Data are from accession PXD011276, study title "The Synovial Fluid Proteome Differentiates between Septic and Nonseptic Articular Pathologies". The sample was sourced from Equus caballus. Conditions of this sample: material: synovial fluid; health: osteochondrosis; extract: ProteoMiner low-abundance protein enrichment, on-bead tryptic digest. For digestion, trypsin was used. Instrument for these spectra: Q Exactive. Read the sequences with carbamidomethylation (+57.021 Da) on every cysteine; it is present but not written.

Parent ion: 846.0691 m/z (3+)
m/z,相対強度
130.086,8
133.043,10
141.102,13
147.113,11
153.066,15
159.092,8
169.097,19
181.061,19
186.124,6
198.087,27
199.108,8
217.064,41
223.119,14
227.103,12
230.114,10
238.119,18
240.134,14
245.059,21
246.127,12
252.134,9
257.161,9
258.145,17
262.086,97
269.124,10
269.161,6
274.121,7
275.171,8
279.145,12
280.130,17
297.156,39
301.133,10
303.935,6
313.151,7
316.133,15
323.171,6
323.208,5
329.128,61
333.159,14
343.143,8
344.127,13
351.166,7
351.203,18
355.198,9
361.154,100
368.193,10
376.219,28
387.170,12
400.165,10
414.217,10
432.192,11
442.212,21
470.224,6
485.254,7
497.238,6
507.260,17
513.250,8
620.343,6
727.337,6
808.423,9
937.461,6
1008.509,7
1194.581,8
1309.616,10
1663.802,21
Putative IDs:
  M[+15.9949]NVAPACLPEKDWAESTLMTQK, probability 0.99
PTMs: oxidation on M1 | Chemical formula: C108H174N28O36S3 | Monoisotopic mass: 2535.1808 Da | Cleavages seen: 14 of 21 | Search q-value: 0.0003
Annotation: 147.113 y1, 275.171 y2, 376.219 y3, 507.260 y4, 620.343 y5, 808.423 y7, 937.461 y8, 1008.509 y9, 1194.581 y10, 1309.616 y11, 1663.802 y14, 262.086 b2, 361.154 b3, 432.192 b4, 130.086 y1-NH3, 257.161 y2-H2O, 258.145 y2-NH3, 198.087 b2-CH4SO, 245.059 b2-NH3, 297.156 b3-CH4SO, 343.143 b3-H2O, 344.127 b3-NH3, 368.193 b4-CH4SO, 333.159 a3, 141.102 AP-CO internal, 169.097 AP internal, 199.108 PE-CO internal, 227.103 PE internal, 230.114 TQ internal, 240.134 APA internal, 246.127 CL-CO internal, 274.121 CL internal, 329.128 PAC internal, 355.198 PEK internal, 400.165 APAC internal, 442.212 PACL internal, 470.224 PEKD internal, 727.337 PEKDWA internal, 133.043 immonium C(cam), 159.092 immonium W